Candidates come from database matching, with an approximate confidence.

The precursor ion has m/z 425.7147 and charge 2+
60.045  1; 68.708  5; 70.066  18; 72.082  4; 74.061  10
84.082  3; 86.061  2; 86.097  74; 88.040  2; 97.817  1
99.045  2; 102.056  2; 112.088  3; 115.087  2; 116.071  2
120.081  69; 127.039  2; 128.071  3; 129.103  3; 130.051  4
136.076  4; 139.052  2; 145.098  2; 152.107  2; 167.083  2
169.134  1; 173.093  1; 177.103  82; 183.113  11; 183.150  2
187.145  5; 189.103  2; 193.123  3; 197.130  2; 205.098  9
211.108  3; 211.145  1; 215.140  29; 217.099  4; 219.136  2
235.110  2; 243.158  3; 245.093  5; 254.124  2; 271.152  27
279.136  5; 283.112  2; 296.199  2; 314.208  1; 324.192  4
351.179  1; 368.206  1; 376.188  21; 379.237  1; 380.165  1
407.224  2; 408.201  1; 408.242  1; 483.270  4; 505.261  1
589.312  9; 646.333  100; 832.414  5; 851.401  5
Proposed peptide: GFGGRPPY
Confidence: 80%
Observed mass: 849.415 Da
Marked peaks: 279.136 (y2 +PY) | 376.188 (y3 +P) | 589.312 (y5 +GR) | 646.333 (y6 +G) | 205.098 (b2 +GF) | 177.103 (a2) | 271.152 (internal GGR) | 368.206 (internal GGRP) | 70.066 (P immonium) | 112.088 (R-NH3 immonium) | 120.081 (F immonium) | 136.076 (Y immonium)

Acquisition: The biological source of the sample is Homo sapiens. Recorded for this sample: material: tooth enamel (archaeological remains). Protease: none. Acquisition was done on Q Exactive.